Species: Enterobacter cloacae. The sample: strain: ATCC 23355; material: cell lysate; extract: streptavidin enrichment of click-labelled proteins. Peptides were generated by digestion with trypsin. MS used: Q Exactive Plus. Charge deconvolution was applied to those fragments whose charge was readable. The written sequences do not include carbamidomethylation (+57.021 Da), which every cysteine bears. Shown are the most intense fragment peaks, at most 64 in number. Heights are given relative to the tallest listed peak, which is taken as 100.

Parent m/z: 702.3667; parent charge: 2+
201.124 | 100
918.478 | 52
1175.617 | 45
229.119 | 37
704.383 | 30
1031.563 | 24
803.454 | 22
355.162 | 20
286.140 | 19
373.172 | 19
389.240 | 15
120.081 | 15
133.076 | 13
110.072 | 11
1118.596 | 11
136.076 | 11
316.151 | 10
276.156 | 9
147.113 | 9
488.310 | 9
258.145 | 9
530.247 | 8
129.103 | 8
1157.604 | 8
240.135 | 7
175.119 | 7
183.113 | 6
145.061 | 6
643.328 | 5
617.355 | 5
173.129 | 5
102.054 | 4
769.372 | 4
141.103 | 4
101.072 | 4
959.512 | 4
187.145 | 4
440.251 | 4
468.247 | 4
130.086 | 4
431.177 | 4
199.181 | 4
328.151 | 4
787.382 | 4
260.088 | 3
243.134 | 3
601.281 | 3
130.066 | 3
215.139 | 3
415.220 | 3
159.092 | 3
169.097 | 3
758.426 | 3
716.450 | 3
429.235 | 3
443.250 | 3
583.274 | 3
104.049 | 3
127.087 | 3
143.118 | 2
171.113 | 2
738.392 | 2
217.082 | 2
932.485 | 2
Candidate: DLGSLDVSEVIEK
Reliability: 0.99
Modified residues: none
Elemental formula: C60H102N14O24
Calculated monoisotopic mass: 1402.7191 Da
Bonds covered: 11 of 12
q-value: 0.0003
Observed mass: 1402.719 Da
Stretches of unproven order: D1-L2
Fragment assignments: [(102.054, "Imm-E"), (129.103, "y1-18"), (130.086, "y1-17"), (143.118, "int LG-28"), (145.061, "int GS"), (147.113, "y1"), (171.113, "int LG"), (201.124, "a2"), (215.139, "int IE-28"), (217.082, "int SE"), (229.119, "b2"), (243.134, "int IE"), (258.145, "a3"), (276.156, "y2"), (286.140, "b3"), (316.151, "int SLD"), (355.162, "b4-18"), (373.172, "b4"), (389.240, "y3"), (415.220, "int SLDV"), (429.235, "int SEVI"), (431.177, "int DVSE"), (468.247, "b5-18"), (488.310, "y4"), (583.274, "b6-18"), (601.281, "b6"), (617.355, "y5"), (704.383, "y6"), (769.372, "b8-18"), (787.382, "b8"), (803.454, "y7"), (918.478, "y8"), (1031.563, "y9"), (1118.596, "y10"), (1157.604, "y11-18"), (1175.617, "y11")]